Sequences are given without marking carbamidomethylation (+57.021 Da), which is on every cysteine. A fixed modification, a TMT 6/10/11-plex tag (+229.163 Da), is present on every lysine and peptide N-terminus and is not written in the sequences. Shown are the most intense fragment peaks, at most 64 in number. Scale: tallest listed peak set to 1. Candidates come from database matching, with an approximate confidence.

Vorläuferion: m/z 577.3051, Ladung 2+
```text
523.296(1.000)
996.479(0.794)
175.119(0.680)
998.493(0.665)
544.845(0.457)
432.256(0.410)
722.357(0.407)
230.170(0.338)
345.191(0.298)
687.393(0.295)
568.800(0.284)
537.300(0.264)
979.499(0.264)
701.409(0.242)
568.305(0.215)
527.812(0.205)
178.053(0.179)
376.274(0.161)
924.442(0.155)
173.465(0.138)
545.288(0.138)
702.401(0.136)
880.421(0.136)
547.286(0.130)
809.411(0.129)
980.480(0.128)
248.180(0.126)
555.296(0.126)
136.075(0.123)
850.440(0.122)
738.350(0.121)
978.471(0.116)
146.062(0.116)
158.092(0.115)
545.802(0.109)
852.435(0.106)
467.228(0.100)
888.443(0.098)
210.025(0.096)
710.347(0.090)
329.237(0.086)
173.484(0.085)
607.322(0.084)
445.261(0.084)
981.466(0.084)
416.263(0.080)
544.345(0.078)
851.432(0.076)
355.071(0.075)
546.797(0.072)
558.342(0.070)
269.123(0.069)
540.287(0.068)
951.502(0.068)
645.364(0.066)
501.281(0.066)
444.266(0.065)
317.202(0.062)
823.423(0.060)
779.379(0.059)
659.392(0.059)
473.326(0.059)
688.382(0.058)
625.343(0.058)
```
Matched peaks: {"y1": 175.119, "y4": 432.256, "y5": 547.286, "y6": 710.347, "y7": 809.411, "b2": 444.266, "b3": 607.322, "b4": 722.357, "b5": 779.379, "b6": 880.421, "b7": 979.499, "y1-NH3": 158.092, "a1": 317.202, "a6": 852.435, "a7": 951.502, "prec-H2O++": 568.305, "prec-NH3++": 568.800, "imm. Y": 136.075, "tag ion": 230.170}
Sequence: DVYN(deam)GTVR
Probability: 99%
Mass error: -1.9 ppm
Share of listed intensity explained: 33%
Bonds covered: 7 of 7
Source protein: Kinesin-like protein KIN-8B (CHLRE_13g602400v5, A0A2K3D1C7)
Residues: 100-107

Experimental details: Organism of origin: Chlamydomonas reinhardtii. Recorded for this sample: material: extracellular vesicles from culture medium. The protease here was trypsin. Instrument: Orbitrap Fusion (fragmentation by HCD).